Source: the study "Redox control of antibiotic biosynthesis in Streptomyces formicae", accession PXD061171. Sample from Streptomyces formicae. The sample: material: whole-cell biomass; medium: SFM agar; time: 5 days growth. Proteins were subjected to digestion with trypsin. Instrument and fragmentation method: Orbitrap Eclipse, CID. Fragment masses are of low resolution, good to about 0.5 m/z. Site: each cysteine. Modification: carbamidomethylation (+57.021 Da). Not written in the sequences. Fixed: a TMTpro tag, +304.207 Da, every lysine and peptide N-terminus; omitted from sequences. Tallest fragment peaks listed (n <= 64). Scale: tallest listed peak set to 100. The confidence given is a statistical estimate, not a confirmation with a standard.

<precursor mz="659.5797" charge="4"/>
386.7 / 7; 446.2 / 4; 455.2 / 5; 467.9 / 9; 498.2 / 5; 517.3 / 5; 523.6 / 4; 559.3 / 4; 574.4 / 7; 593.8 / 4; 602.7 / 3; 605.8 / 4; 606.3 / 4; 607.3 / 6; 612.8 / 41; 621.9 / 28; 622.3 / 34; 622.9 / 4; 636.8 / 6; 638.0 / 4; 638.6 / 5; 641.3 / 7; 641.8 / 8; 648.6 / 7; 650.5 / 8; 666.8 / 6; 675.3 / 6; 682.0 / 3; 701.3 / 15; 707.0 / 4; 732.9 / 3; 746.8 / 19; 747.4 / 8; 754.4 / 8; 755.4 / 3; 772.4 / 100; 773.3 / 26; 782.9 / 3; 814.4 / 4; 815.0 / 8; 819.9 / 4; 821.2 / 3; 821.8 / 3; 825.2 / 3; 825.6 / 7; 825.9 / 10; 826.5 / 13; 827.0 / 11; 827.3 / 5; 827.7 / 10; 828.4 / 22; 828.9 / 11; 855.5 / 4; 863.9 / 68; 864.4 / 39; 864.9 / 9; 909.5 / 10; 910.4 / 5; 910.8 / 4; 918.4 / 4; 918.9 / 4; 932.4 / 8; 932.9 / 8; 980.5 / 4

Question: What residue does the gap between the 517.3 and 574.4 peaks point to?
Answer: Peak-to-peak difference 57.1; matches glycine (G), residue mass 57.0.

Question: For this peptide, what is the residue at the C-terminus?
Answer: The residue is arginine (R).

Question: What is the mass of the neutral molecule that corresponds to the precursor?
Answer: The m/z less the proton mass (1.00728), all multiplied by 4, is 2634.290 Da.

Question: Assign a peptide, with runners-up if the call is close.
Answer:
  RNQLTEASQCYAHPTGPGSTR - 99%

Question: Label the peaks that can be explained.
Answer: y5 (517.3); y6 (574.4); b13^3 (622.3); y7 (675.3); b10^2 (746.8); y8-H2O (754.4); y8 (772.4); y8+i (773.3); b11^2 (828.4); b12^2 (863.9); y9 (909.5); b13^2 (932.4); y10 (980.5)

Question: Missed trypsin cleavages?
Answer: 1 in total, after R1.

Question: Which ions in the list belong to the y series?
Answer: y5, y6, y7, y8, y9 and y10.